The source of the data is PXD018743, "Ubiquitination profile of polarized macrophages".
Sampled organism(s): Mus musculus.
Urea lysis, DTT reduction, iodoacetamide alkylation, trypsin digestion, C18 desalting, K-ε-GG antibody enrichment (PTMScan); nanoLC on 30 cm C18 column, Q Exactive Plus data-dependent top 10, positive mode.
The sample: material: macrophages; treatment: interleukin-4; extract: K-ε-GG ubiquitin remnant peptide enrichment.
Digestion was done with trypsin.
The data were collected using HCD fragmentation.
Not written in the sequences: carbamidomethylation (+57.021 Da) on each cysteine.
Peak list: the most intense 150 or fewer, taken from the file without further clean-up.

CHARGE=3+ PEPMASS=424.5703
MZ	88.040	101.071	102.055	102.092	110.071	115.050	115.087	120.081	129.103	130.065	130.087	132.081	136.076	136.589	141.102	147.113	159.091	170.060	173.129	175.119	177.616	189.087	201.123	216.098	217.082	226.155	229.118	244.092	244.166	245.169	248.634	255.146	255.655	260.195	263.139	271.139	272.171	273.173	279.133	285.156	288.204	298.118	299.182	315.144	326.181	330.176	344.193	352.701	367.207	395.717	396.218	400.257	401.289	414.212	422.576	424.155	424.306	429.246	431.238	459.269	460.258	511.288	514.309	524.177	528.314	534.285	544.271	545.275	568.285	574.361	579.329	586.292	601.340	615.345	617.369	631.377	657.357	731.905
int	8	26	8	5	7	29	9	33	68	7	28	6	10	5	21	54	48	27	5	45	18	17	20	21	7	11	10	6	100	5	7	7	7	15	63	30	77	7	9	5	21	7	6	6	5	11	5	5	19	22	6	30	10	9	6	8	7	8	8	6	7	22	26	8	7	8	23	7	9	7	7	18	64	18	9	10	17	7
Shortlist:
1. SK[GG]VDISQGVPK (0.99)
Modified residues: a diglycine remnant of ubiquitin on K2
Calculated mass: 1270.6881 Da
Error: +0.8 ppm
Intensity explained: 33%
Cleavages seen: 8 of 10
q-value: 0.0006
Protein: 60S ribosomal export protein NMD3 (Nmd3, Q99L48)
Position in protein: 38-48
Species: Mus musculus
Observed mass: 1270.689 Da
Order not shown by the fragments: S1-K2, G8-V9
Peak assignments:
88.04,immonium D
101.07,immonium Q
129.10,y1-H2O
130.09,y1-NH3
147.11,y1
226.16,y2-H2O
244.17,y2
245.17,y2 M+1
285.16,internal-QGV
330.18,b2
400.26,y4
429.25,b3
511.29,y5-NH3
528.31,y5
544.27,b4
545.28,b4 M+1
615.35,y6
657.36,b5